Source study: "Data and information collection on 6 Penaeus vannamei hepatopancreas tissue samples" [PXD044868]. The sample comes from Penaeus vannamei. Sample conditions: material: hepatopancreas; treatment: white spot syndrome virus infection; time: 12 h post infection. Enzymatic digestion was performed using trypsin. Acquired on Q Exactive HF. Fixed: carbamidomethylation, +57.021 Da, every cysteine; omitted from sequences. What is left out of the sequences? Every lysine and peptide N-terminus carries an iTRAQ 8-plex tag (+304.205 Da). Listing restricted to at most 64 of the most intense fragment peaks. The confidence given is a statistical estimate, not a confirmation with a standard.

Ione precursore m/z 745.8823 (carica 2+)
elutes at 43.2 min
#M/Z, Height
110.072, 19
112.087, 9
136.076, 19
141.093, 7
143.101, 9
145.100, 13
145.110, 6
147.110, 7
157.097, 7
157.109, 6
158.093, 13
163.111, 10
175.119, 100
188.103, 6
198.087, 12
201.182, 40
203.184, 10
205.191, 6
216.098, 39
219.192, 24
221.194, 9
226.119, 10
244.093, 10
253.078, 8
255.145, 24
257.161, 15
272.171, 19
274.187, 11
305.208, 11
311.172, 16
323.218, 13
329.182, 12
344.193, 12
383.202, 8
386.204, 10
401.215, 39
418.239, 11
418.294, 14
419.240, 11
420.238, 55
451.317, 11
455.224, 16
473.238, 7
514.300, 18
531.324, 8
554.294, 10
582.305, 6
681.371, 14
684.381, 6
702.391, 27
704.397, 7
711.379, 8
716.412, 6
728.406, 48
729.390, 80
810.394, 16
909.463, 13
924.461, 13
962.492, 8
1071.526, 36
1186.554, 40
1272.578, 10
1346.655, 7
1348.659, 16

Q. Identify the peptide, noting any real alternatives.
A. DFGGEVYFPR (prob. 0.99)

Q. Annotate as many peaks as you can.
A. 175.119 y1, 420.238 b1, 1071.526 y9, 255.145 y2-NH3, 136.076 immonium Y, 272.171 y2, 810.394 b5, 681.371 y5, 158.093 y1-NH3, 909.463 b6, 924.461 y8, 419.240 y3, 244.093 GGE internal, 112.087 immonium R-NH3, 582.305 y4, 157.109 y1-H2O

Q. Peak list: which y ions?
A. y1, y2, y3, y4, y5, y8 and y9.

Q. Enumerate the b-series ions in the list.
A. b1, b5 and b6.

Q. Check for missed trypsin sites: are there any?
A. None.

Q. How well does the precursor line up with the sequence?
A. The calculated value is m/z 745.8827, and the resulting error is -0.5 ppm.